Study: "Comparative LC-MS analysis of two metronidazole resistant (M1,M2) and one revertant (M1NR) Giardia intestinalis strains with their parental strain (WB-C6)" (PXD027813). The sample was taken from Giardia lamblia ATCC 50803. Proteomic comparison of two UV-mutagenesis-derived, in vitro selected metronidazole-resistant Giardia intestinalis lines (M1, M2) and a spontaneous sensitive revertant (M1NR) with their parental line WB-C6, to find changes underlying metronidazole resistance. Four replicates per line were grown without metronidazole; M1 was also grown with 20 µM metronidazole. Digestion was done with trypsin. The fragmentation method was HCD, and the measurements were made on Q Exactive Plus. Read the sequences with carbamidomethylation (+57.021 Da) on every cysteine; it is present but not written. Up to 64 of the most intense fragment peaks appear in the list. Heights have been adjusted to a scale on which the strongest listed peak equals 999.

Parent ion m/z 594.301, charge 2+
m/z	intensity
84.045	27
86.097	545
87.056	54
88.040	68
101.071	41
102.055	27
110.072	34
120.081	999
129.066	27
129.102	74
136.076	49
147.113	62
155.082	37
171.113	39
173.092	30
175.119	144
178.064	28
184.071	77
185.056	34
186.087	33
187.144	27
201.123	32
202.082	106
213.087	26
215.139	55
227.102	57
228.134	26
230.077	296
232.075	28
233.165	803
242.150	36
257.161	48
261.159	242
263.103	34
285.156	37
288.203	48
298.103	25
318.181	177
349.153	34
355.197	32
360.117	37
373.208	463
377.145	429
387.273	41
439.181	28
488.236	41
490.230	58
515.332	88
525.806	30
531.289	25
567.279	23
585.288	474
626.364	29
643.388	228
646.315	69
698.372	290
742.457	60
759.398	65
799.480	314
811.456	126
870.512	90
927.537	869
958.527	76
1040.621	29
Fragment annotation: y1+ 147.113; y3+ 373.208; y4+ 488.236; y5+ 585.288; y6+ 698.372; y7+ 811.456; y8+ 958.527; b2+ 230.077; b3+ 377.145; b4+ 490.230; y1-H2O+ 129.102; y3-H2O+ 355.197; y5-H2O+ 567.279; b3-NH3+ 360.117; a1+ 87.056; a2+ 202.082; a3+ 349.153; internal PD 213.087; internal PE 227.102; internal DF 263.103; internal PDPE 439.181; E-H2O immonium 84.045; L/I immonium 86.097; D immonium 88.040; E immonium 102.055; F immonium 120.081
Putative IDs: {"NDFIIPDPEK": "secure, 99%"}
Modified residues: none
Formula: C54H82N12O18
Share of listed intensity explained: 52%
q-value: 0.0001
Protein match: Peroxiredoxin 1 (GL50803_0015383, A8BU80)
Position in protein: 226-235
Organism: Giardia intestinalis
Likely also present: FLGAGVQQVLR (2+), giving y1+ 175.119; b2+ 261.159; y2+ 288.203; b3+ 318.181; y3+ 387.273; y4+ 515.332; y5+ 643.388; y6+ 742.457; y7+ 799.480; y8+ 870.512; y9+ 927.537; y10+ 1040.621